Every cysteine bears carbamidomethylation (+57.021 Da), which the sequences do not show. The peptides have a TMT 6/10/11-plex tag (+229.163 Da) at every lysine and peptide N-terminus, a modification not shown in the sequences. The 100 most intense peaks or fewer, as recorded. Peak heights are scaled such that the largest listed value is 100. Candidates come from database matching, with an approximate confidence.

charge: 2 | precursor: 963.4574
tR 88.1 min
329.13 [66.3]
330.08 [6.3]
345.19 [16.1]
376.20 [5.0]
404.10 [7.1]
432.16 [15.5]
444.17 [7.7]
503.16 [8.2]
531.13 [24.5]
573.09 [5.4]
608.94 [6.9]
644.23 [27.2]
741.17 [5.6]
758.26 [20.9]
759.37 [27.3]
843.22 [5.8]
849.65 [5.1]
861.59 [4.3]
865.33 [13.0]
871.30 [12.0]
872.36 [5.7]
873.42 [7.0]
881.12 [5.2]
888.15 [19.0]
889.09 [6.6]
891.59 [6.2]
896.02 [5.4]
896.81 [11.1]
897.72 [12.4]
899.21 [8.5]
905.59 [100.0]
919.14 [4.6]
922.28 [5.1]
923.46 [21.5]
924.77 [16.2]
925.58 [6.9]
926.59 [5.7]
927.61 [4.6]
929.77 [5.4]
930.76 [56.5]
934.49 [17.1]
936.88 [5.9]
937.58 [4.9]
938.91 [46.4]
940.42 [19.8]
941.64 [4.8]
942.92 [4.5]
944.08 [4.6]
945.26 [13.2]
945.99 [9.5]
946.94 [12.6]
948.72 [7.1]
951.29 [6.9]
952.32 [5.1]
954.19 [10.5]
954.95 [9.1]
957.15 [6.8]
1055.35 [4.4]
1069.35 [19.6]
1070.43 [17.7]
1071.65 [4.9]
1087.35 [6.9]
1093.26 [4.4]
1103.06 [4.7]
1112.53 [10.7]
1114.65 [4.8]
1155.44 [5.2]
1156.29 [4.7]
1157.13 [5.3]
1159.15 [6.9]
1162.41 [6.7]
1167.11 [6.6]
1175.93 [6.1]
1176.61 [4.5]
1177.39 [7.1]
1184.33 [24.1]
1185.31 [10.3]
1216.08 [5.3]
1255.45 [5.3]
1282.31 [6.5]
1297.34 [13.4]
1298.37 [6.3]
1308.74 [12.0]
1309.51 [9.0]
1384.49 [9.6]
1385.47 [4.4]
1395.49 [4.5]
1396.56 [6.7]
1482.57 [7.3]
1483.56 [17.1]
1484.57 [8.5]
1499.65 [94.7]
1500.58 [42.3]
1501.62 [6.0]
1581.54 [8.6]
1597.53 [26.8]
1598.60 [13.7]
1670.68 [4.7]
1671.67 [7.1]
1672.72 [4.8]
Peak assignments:
329.13	y(3) +GPR
444.17	y(4) +D
573.09	y(5) +E
759.37	y(7) +SV
888.15	y(8) +E
1055.35	y(9) +S(+79.97)
1282.31	y(11) +NL
1395.49	y(12) +I
1581.54	y(14) +SV
345.19	b(1) +D
432.16	b(2) +S
531.13	b(3) +V
644.23	b(4) +I
758.26	b(5) +N
871.30	b(6) +L
1482.57	b(11)
1597.53	b(12) +D
957.15	y(9)-H3PO4
1184.33	y(11)-H3PO4
1297.34	y(12)-H3PO4
1396.56	y(13)-H3PO4
1483.56	y(14)-H3PO4
940.42	b(7)-H3PO4
1069.35	b(8)-H3PO4
1255.45	b(10)-H3PO4
1384.49	b(11)-H3PO4
1499.65	b(12)-H3PO4
404.10	a(2)
503.16	a(3)
954.19	p-H2O 2+
872.36	b(6) 13C
889.09	y(8) 13C
1185.31	y(11)-H3PO4 13C
1298.37	y(12)-H3PO4 13C
1385.47	b(11)-H3PO4 13C
1484.57	y(14)-H3PO4 13C
1500.58	b(12)-H3PO4 13C
1598.60	b(12) 13C
Suggested sequence: DSVINLS(+79.97)ESVEDGPR
Probability: 75%
Lower-ranked matches: DSVINLSES(+79.97)VEDGPR - 25%
From protein: Alpha-mannosidase 2 (Man2a1, P27046)
Observed mass: 1924.900 Da

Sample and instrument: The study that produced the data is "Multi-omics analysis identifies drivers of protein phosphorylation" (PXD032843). Sample source (organism): Mus musculus. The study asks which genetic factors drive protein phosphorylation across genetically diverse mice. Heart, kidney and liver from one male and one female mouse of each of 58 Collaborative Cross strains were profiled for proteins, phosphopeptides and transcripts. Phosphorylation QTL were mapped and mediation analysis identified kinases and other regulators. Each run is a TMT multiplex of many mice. The sample: strain: Collaborative Cross strains (mixed in multiplex); material: liver; treatment: fasted 6 hours; extract: Fe-NTA phosphopeptide enrichment; multiplexed samples: male and female mice of 58 Collaborative Cross strains plus pooled reference. The protease used was trypsin. Precursors were fragmented using CID. Expect fragment mass errors of up to 0.5 m/z.